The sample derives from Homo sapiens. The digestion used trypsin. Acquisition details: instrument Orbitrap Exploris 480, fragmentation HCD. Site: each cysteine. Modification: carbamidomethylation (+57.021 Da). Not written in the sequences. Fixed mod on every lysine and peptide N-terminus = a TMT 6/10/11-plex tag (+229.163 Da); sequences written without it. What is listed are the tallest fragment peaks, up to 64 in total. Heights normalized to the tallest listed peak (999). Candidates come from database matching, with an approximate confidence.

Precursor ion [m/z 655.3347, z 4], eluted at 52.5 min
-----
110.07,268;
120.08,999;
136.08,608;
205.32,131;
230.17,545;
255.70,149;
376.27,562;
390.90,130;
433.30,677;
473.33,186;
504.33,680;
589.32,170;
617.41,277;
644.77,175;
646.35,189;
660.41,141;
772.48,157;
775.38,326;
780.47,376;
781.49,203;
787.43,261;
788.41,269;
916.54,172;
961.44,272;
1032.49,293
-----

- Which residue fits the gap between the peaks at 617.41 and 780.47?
  The interval measures 163.06 and matches tyrosine (Y), residue mass 163.06.

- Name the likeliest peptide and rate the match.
  IMN[+0.9840]GEADAMSLDGGFVYIAGK, 0.95

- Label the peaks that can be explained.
  Imm-F 120.08, y3 504.33, y2 433.30, Imm-Y 136.08, y1 376.27, intact tag 230.17, y5 780.47, b5 775.38, b8 1032.49, y4 617.41, b7 961.44, b4 646.35, b3 589.32

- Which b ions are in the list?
  b3, b4, b5, b7 and b8.